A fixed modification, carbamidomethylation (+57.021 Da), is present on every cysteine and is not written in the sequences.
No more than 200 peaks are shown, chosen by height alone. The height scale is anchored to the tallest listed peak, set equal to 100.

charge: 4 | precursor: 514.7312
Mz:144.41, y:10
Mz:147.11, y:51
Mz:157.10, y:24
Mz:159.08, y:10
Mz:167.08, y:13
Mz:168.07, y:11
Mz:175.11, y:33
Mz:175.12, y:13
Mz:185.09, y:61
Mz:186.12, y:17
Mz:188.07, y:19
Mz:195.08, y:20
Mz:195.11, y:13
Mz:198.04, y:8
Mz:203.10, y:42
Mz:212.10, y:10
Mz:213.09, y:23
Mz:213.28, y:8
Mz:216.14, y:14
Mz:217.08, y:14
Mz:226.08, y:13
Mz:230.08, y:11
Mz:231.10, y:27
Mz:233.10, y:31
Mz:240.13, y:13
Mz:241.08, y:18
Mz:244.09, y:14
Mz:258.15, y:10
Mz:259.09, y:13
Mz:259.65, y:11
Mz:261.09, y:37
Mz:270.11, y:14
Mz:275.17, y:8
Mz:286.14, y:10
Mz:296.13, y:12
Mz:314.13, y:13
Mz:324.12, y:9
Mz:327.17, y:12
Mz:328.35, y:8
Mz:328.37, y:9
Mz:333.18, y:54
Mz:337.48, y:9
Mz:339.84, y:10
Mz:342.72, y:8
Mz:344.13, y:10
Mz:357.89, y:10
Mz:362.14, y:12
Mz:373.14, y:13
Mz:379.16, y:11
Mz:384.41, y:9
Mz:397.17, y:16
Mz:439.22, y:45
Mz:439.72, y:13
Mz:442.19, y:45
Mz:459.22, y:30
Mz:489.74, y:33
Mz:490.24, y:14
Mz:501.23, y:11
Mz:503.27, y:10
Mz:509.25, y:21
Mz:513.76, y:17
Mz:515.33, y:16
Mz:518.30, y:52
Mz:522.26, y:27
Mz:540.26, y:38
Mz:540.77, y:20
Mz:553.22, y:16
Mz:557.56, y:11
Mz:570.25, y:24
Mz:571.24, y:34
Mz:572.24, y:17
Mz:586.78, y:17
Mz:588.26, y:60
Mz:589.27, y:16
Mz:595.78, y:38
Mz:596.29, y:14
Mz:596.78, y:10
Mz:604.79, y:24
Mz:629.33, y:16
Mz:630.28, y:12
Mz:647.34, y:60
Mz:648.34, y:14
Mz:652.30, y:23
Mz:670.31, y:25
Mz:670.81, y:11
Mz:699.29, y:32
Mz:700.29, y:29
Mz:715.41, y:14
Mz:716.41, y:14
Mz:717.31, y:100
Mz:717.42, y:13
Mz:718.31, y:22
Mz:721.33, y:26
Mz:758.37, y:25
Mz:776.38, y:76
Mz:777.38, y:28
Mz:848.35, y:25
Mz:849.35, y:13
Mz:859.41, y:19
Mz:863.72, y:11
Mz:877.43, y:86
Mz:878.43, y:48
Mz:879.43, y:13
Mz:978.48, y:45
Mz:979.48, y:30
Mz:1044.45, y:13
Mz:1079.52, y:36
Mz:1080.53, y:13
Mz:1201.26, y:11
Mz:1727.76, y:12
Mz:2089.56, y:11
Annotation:
y1: 147.11
y3: 333.18
y5: 518.30
y5++: 259.65
y6: 647.34
y7: 776.38
y8: 877.43
y8++: 439.22
y9: 978.48
y9++: 489.74
y10: 1079.52
y10++: 540.26
y11++: 604.79
y12++: 670.31
b2: 216.14
b4: 459.22
b5: 588.26
b6: 717.31
b7: 848.35
y2-H2O: 258.15
y6-H2O: 629.33
y7-H2O: 758.37
y8-H2O: 859.41
y11-H2O++: 595.78
b3-H2O: 327.17
b4-NH3: 442.19
b5-H2O: 570.25
b5-NH3: 571.24
b6-H2O: 699.29
b6-NH3: 700.29
int(TT-CO): 175.11
int(TT-H2O): 185.09
int(GK): 186.12
int(TT): 203.10
int(ET-H2O): 213.09
int(SE): 217.08
int(EN-H2O): 226.08
int(ET): 231.10
int(EM-CO): 233.10
int(EE-H2O): 241.08
int(EN): 244.09
int(EE): 259.09
int(EM): 261.09
int(MET-H2O): 344.13
int(MET): 362.14
int(ENE): 373.14
y8++ iso1: 439.72
y9++ iso1: 490.24
y10++ iso1: 540.77
b5-NH3 iso1: 572.24
b5 iso1: 589.27
y11-H2O++ iso1: 596.29
y11-H2O++ iso2: 596.78
y6 iso1: 648.34
y12++ iso1: 670.81
b6 iso1: 718.31
y7 iso1: 777.38
b7 iso1: 849.35
y8 iso1: 878.43
y8 iso2: 879.43
y9 iso1: 979.48
y10 iso1: 1080.53
Top candidate: KSENEEMETTTEEGKGEK
Est. probability: 0.99
Modified residues: none; Chemical formula: C81H134N22O38S; Theoretical neutral mass: 2054.8950 Da; Intensity explained: 74%; Backbone bonds with an ion: 13 of 17; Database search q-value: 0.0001; Protein: Heat shock protein 4b (HSPA4, A0A671WZR4); Location: 550-567; Protein's organism: Sparus aurata

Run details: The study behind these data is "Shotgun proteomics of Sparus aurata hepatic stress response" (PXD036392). The analysed material came from Sparus aurata. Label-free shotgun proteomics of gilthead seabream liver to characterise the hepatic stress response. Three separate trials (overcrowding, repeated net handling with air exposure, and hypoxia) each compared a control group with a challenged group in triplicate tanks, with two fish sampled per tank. The sample: material: liver; trial: overcrowding; time: 54 days. Proteins were cut into peptides with trypsin. MS instrument: Q Exactive.